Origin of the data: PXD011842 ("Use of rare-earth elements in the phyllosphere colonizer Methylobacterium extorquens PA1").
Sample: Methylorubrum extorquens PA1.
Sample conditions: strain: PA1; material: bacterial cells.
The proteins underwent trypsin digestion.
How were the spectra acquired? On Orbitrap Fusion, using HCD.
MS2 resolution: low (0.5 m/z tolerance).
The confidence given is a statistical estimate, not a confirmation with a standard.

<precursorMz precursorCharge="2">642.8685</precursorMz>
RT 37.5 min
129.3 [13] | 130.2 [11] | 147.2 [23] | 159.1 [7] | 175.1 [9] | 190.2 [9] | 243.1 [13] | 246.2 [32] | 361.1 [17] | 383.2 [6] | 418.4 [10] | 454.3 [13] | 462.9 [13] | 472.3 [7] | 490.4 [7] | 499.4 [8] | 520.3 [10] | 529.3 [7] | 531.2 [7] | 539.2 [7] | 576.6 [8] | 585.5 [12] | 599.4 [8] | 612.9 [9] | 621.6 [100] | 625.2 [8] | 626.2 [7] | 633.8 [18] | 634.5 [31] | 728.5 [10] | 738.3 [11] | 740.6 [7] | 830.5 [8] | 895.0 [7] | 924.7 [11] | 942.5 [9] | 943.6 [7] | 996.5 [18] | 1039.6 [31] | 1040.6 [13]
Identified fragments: y1 +K at 147.2, y2 +V at 246.2, y3 +D at 361.1, y10 2+ at 585.5, b8 at 924.7, b8 2+ at 462.9, b9 +D at 1039.6, b9 2+ at 520.3, y7-NH3 at 728.5, y9-NH3 at 996.5, y10-H2O 2+ at 576.6, p-H2O 2+ at 633.8, b9 isotope at 1040.6
Possible peptides:
1) DRK[+43.0058]PVTLADVK [25%]
2) [+43.0058]-DRKPVTLADVK [10%]
3) another sequence or form [65%]
The site of the modification is ambiguous.
Measured neutral mass: 1283.722 Da